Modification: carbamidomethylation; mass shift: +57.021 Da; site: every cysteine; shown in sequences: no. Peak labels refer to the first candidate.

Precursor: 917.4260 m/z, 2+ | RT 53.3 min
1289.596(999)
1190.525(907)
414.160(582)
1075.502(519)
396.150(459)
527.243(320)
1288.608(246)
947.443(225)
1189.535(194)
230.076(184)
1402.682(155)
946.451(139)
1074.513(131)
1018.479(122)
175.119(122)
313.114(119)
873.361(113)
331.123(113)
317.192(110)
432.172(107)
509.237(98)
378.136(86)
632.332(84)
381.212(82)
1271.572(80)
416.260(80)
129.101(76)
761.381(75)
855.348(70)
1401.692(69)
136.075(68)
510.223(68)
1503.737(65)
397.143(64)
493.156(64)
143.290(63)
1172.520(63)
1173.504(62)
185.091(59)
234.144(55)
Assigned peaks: y1 = 175.119; b2 = 230.076; b3-H2O = 313.114; y3 = 317.192; b3 = 331.123; b4-H2O = 414.160; y4 = 416.260; b4 = 432.172; b5-H2O = 527.243; y6 = 632.332; y7 = 761.381; y9 = 947.443; y10 = 1018.479; y11 = 1075.502; y12-H2O = 1172.520; y12-NH3 = 1173.504; y12 = 1190.525; y13-H2O = 1271.572; y13 = 1289.596; y14 = 1402.682; y15 = 1503.737
Best candidate: DNTTIVDGAGEQ(+0.98)SEVAAR (prob. 99%)
Modified residues: deamidation on Q12 | Precursor mass error: -0.7 ppm | Bond coverage: 13 of 17 | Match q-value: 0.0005

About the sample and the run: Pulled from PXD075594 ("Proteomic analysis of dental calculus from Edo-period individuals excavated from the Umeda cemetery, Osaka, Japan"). Sample conditions: organism: Homo sapiens; material: dental calculus (archaeological). Proteolysis: trypsin. Instrument: Q Exactive Plus (fragmentation by HCD).